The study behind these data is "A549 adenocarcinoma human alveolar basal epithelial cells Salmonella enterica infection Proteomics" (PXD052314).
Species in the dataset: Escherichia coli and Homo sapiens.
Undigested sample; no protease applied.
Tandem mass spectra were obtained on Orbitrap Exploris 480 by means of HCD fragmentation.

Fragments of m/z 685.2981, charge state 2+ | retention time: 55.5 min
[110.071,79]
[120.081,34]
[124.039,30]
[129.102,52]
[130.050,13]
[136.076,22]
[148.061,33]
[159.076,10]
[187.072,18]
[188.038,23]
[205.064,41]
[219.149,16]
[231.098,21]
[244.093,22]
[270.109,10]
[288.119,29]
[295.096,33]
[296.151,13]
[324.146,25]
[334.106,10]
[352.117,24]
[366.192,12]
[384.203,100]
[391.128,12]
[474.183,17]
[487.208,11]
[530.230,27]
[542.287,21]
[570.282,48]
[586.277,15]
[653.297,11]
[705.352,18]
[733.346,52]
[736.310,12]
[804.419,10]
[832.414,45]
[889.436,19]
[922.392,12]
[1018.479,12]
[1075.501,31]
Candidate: FVHWYVGEGM(+15.99)E (confident, 99%)
Mods: oxidation on M10
Elemental formula: C64H84N14O18S
Monoisotopic mass: 1368.5809 Da
Explained intensity: 86%
Cleavages seen: 8 of 10
Measured neutral mass: 1368.582 Da
Peak assignments:
m/z 148.06: y1
m/z 295.10: y2
m/z 352.12: y3
m/z 384.20: b3
m/z 570.28: b4
m/z 733.35: b5
m/z 832.41: b6
m/z 889.44: b7
m/z 1018.48: b8
m/z 1075.50: b9
m/z 130.05: y1-H2O
m/z 231.10: y2-CH4SO
m/z 288.12: y3-CH4SO
m/z 334.11: y3-H2O
m/z 474.18: y5-CH4SO
m/z 736.31: y7-CH4SO
m/z 922.39: y8-CH4SO
m/z 366.19: b3-H2O
m/z 219.15: a2
m/z 542.29: a4
m/z 705.35: a5
m/z 804.42: a6
m/z 653.30: prec-CH4SO++
m/z 159.08: int. GE-CO
m/z 187.07: int. GE
m/z 205.06: int. GM(+15.99)
m/z 244.09: int. GEG
m/z 296.15: int. HW-CO
m/z 324.15: int. HW
m/z 391.13: int. GEGM(+15.99)
m/z 487.21: int. HWY
m/z 586.28: int. VHWY
m/z 110.07: imm(H)
m/z 120.08: imm(F)
m/z 136.08: imm(Y)